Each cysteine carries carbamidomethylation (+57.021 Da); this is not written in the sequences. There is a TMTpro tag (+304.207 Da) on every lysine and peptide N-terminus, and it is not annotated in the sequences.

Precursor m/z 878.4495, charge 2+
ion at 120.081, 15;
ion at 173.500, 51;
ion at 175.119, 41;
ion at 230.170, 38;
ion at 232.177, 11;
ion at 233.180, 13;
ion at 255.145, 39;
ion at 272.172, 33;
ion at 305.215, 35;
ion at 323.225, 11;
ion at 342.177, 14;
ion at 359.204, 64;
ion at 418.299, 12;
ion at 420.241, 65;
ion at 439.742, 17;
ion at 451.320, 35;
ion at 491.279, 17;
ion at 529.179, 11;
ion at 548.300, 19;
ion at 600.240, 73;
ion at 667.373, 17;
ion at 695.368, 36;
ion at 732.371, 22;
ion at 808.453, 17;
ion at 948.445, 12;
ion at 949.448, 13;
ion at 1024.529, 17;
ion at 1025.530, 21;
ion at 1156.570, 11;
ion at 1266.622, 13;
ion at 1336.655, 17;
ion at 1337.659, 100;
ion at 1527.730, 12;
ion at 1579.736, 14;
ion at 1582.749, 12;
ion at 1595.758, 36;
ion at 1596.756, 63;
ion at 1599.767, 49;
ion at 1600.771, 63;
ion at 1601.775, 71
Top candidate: DAGFISEMLESPR [0.99]
Modified residues: only the fixed ones | Chemical formula: C70[13C]7H123N17[15N]2O25S | Matched intensity: 42% | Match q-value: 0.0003 | From protein: Serine/threonine-protein kinase LMTK2 (Lmtk2, D3ZBH5) | Protein's organism: Rattus norvegicus | Measured neutral mass: 1754.884 Da
Ions assigned:
  120.081 Imm-F
  175.119 y1
  255.145 y2-NH3
  272.172 y2
  305.215 tag ion
  342.177 y3-NH3
  359.204 y3
  420.241 b1
  491.279 b2
  548.300 b3
  667.373 a4
  695.368 b4
  732.371 y6
  808.453 b5
  948.445 y8
  949.448 y8 isotope
  1024.529 b7
  1025.530 b7 isotope
  1336.655 y12

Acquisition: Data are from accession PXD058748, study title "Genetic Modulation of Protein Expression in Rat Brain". Sample source (organism): Rattus norvegicus. Recorded for this sample: material: whole brain. Protease: trypsin. Instrument: Orbitrap Fusion, HCD.